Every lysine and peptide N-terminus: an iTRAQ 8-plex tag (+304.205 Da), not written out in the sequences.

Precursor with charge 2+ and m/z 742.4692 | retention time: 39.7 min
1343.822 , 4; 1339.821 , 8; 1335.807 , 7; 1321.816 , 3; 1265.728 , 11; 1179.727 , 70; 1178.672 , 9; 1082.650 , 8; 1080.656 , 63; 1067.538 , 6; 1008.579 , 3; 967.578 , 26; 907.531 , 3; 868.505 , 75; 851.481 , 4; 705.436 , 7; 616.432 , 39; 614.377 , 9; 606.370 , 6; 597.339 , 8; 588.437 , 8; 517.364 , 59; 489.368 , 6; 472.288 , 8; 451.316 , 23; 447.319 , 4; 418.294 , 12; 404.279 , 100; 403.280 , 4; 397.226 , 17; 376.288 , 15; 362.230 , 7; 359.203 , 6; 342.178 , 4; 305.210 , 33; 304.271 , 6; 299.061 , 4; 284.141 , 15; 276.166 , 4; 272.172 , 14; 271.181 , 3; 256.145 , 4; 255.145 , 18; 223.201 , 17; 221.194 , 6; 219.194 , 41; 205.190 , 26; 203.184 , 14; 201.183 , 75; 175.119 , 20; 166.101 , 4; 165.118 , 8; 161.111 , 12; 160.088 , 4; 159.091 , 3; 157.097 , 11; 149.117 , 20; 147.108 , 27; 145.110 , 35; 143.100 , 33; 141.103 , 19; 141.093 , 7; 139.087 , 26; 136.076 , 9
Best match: VLVPWLLSPR (almost certain, 99%)
Modified residues: only the fixed ones | Elemental formula: C65[13C]7H118N17[15N]O15 | Calculated monoisotopic mass: 1482.9229 Da | Mass error: +0.6 ppm | Share of listed intensity explained: 47% | Cleavages seen: 7 of 9 | Precursor neutral mass: 1482.924 Da | Stretches of unproven order: P4-L6
Ion assignments:
- imm. W, 159.091
- y1, 175.119
- y2-NH3, 255.145
- int PW-CO, 256.145
- y2, 272.172
- int PW, 284.141
- cleaved tag, 305.210
- y3-NH3, 342.178
- y3, 359.203
- a1, 376.288
- int PWL, 397.226
- b1, 404.279
- y4, 472.288
- a2, 489.368
- b2, 517.364
- a3, 588.437
- int PWLLS, 597.339
- b3, 616.432
- y7-NH3, 851.481
- y7, 868.505
- y8, 967.578
- y9, 1080.656

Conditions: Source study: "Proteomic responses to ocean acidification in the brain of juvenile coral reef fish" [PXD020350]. The sample originates from Acanthochromis polyacanthus. Conditions of this sample: material: whole brain; time: juvenile, 5 weeks old; extract: protein, tryptic peptides, SCX fractionated; mixed channels: control and elevated CO2 (short-term, long-term, inter-generational) for sensitive and tolerant parental phenotypes. The proteins had been digested by trypsin. Instrument of acquisition: Q Exactive HF.